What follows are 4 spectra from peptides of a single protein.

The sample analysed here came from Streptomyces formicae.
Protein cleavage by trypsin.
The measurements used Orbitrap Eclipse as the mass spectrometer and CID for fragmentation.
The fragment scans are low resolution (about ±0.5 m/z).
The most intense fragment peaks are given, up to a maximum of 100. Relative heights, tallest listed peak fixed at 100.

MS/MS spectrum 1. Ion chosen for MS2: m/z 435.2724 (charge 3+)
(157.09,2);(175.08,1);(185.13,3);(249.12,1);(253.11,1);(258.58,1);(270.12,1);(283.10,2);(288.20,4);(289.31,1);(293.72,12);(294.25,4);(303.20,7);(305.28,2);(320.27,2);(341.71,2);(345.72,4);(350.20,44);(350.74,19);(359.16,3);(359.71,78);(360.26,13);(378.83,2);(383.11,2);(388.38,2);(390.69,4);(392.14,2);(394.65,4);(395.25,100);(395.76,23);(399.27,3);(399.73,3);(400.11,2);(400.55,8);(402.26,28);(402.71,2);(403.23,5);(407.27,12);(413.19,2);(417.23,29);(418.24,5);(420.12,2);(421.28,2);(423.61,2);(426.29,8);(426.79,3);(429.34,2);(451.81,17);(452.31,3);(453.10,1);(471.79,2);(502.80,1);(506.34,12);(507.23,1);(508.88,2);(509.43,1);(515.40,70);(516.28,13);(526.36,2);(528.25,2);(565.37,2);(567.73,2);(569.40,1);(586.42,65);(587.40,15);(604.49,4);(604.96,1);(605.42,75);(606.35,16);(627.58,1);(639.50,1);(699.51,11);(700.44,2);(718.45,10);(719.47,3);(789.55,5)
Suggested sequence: [TMTpro]-SGGVIAINLR 99%
Peaks accounted for:
288.20: y(2)
293.72: y(5)^2
350.20: y(6)^2
359.71: b(5)^2
395.25: b(6)^2
399.73: y(7)^2
402.26: y(3)
451.81: b(7)^2
506.34: b(3)
507.23: b(3) 13C
508.88: b(8)^2
515.40: y(4)
516.28: y(4) 13C
586.42: y(5)
605.42: b(4)
606.35: b(4) 13C
699.51: y(6)
718.45: b(5)
719.47: b(5) 13C
789.55: b(6)

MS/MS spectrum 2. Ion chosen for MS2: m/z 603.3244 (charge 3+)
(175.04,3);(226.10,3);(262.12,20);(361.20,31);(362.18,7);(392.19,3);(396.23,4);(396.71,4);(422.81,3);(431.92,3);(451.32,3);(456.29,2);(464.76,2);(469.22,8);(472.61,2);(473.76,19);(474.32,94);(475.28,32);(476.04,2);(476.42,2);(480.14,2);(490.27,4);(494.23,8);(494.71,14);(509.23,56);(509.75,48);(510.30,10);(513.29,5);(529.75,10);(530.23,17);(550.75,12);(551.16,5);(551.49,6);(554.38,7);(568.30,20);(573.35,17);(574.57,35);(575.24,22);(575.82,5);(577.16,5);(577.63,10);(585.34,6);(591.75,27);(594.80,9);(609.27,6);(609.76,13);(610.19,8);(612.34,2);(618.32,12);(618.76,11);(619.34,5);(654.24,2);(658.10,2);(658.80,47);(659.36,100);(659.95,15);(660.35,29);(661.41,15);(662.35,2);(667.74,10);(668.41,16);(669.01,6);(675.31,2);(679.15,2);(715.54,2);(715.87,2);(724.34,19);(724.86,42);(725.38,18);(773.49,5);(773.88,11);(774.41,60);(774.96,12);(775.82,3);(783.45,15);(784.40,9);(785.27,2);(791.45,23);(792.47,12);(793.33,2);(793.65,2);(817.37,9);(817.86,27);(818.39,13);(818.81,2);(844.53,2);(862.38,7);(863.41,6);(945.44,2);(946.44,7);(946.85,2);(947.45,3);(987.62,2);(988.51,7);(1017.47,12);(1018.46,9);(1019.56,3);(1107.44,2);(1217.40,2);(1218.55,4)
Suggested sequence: [TMTpro]-SYLDYAMSVIVSR 99%
Peaks accounted for:
175.04: y(1)
262.12: y(2)
361.20: y(3)
362.18: y(3) 13C
392.19: b(1)
396.23: y(7)^2
422.81: y(8)-18^2
431.92: y(8)^2
473.76: b(5)^2
474.32: y(4)
475.28: y(4) 13C
509.23: b(6)^2
513.29: y(9)^2
573.35: y(5)
574.57: b(7)^2
609.27: b(8)-18^2
618.32: b(8)^2 or y(11)-18^2
658.80: b(9)-18^2
667.74: b(9)^2
668.41: b(3)
724.86: b(10)^2
773.88: b(11)^2
783.45: b(4)
784.40: b(4) 13C
791.45: y(7)
792.47: y(7) 13C
817.86: b(12)^2
862.38: y(8)
946.44: b(5)
1017.47: b(6)
1018.46: b(6) 13C

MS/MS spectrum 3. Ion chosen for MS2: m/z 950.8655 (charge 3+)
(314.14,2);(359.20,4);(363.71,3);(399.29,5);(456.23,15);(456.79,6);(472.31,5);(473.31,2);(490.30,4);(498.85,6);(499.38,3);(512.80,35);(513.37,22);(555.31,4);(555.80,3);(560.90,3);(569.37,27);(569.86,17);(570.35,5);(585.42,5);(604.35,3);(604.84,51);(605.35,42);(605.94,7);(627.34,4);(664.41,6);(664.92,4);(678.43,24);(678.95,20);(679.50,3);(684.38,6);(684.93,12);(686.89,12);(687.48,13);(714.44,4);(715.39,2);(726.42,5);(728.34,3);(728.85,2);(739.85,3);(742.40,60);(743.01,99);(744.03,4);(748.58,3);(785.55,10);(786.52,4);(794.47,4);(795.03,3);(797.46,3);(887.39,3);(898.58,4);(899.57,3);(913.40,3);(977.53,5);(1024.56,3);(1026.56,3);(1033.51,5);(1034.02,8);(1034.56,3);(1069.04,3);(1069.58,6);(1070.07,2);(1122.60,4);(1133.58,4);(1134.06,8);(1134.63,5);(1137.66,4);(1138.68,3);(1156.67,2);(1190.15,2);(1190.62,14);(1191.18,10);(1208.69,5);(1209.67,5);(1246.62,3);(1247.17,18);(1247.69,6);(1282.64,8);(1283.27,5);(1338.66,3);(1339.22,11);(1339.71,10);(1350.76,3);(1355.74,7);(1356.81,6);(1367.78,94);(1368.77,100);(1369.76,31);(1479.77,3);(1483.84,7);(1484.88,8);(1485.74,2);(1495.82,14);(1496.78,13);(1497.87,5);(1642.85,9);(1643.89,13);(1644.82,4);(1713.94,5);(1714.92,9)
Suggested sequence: [TMTpro]-GQHVANLLAFQPDEQIAEILAIR 99%
Peaks accounted for:
359.20: y(3)
456.23: b(6)^2
490.30: b(2)
512.80: b(7)^2
569.37: b(8)^2
585.42: y(5)
604.84: b(9)^2
627.34: b(3)
678.43: b(10)^2
684.38: y(12)^2
714.44: y(6)
726.42: b(4)
742.40: b(11)^2
748.58: y(13)^2
785.55: y(7)
786.52: y(7) 13C
797.46: b(5)
898.58: y(8)
1024.56: b(7)
1026.56: y(9)
1134.06: b(18)^2
1190.15: b(19)^2
1208.69: b(9)
1209.67: b(9) 13C
1247.17: b(20)^2
1282.64: b(21)^2
1339.22: b(22)^2
1355.74: b(10)
1356.81: b(10) 13C
1367.78: y(12)
1368.77: y(12) 13C
1483.84: b(11)
1484.88: b(11) 13C
1495.82: y(13)
1496.78: y(13) 13C
1642.85: y(14)
1713.94: y(15)

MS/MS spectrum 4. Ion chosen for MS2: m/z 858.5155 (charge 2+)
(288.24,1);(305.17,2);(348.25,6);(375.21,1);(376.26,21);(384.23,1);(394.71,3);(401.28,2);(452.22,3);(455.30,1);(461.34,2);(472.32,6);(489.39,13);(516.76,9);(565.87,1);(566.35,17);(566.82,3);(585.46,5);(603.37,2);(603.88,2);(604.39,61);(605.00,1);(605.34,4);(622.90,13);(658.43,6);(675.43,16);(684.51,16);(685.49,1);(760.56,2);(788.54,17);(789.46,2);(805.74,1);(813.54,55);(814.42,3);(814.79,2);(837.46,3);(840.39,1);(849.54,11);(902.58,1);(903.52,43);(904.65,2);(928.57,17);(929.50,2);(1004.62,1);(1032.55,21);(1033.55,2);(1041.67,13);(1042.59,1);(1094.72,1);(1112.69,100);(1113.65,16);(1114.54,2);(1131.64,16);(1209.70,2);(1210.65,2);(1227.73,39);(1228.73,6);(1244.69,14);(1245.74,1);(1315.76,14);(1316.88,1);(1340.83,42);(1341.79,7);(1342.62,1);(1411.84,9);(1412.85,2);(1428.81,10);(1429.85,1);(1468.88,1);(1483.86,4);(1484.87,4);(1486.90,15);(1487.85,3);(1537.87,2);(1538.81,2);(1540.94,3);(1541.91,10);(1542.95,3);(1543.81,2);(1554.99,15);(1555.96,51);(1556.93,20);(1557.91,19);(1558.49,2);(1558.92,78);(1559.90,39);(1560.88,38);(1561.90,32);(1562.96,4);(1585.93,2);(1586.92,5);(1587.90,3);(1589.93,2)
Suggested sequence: [TMTpro]-ALDAIDEVIALIR 99%
Peaks accounted for:
288.24: y(2)
348.25: a(1)
376.26: b(1)
401.28: y(3)
461.34: a(2)
472.32: y(4)
489.39: b(2)
585.46: y(5)
604.39: b(3)
675.43: b(4)
684.51: y(6)
685.49: y(6) 13C
788.54: b(5)
789.46: b(5) 13C
813.54: y(7)
814.42: y(7) 13C
849.54: parent-18^2
903.52: b(6)
904.65: b(6) 13C
928.57: y(8)
929.50: y(8) 13C
1032.55: b(7)
1033.55: b(7) 13C
1041.67: y(9)
1042.59: y(9) 13C
1112.69: y(10)
1131.64: b(8)
1210.65: y(11)-17
1227.73: y(11)
1228.73: y(11) 13C
1244.69: b(9)
1245.74: b(9) 13C
1315.76: b(10)
1316.88: b(10) 13C
1340.83: y(12)
1341.79: y(12) 13C
1411.84: b(11)-17
1412.85: b(11)-17 13C
1428.81: b(11)
1429.85: b(11) 13C
1541.91: b(12)
1542.95: b(12) 13C

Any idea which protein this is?
DNA gyrase subunit A (gyrA, A0ABY3WC00).

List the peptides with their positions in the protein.
SYLDYAMSVIVSR (33-45), ALDAIDEVIALIR (402-414), GQHVANLLAFQPDEQIAEILAIR (598-620), SGGVIAINLR (650-659).

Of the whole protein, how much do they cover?
Coverage: 59 of 874 residues, 7%.